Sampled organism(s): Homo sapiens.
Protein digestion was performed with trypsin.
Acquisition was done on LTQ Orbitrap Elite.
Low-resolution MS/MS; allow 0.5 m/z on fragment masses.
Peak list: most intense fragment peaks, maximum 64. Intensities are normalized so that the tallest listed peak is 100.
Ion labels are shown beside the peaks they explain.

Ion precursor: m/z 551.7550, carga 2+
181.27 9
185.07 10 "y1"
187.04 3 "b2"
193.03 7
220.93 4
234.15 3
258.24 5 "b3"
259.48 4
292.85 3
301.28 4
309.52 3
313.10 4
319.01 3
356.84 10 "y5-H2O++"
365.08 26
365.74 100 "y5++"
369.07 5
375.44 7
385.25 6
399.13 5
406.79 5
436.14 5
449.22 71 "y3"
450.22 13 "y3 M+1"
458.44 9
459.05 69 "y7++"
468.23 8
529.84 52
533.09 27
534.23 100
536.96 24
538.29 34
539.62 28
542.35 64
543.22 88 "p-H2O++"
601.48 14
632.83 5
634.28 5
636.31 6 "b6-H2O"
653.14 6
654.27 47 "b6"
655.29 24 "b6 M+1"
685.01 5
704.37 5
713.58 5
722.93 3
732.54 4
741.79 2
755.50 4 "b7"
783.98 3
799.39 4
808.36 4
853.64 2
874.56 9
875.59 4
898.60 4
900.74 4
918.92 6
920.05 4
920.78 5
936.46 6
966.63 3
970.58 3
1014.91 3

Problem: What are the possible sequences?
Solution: GEADR[+10.0083]DTYR[+10.0083] (confident)

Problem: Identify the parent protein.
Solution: Small ribosomal subunit protein eS10 (RPS10, P46783), residues 120 to 128.

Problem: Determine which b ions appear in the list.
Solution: b2, b3, b6 and b7.

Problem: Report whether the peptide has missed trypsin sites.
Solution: None were missed.

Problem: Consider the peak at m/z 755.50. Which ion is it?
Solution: What appears at m/z 755.50 is b7, namely the first 7 residues (GEADRDT), charge 1+.